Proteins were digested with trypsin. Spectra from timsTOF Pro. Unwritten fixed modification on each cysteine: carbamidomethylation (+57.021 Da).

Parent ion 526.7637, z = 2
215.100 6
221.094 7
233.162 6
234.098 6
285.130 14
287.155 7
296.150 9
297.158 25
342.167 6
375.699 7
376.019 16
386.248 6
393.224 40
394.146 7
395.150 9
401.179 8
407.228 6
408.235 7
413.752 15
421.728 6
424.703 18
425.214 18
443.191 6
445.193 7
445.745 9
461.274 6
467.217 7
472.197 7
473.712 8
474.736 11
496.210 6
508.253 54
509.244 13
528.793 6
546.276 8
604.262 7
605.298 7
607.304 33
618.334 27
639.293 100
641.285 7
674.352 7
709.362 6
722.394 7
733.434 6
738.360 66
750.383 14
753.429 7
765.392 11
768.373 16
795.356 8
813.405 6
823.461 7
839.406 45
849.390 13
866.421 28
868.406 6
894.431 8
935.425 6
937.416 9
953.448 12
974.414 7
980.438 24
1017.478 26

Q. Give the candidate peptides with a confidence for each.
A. VSQVMDFAR
Certainty: 99%

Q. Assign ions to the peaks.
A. 393.224 y3 +FAR, 508.253 y4 +D, 639.293 y5 +M, 738.360 y6 +V, 866.421 y7 +Q, 953.448 y8 +S, 849.390 y7-NH3, 424.703 y7-H2O++, 297.158 b3-H2O, 394.146 int. MDF

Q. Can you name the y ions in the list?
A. y3, y4, y5, y6, y7 and y8.

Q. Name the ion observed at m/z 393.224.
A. You are looking at y3 at m/z 393.224, which corresponds to the last 3 residues (FAR), charge 1+.

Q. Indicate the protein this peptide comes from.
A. ATP-dependent Clp protease adapter protein ClpS (clpS, Q57CW9), residues 115 to 123.

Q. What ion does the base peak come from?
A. Ion y5 is the peak at m/z 639.293: the last 5 residues (MDFAR), charge 1+.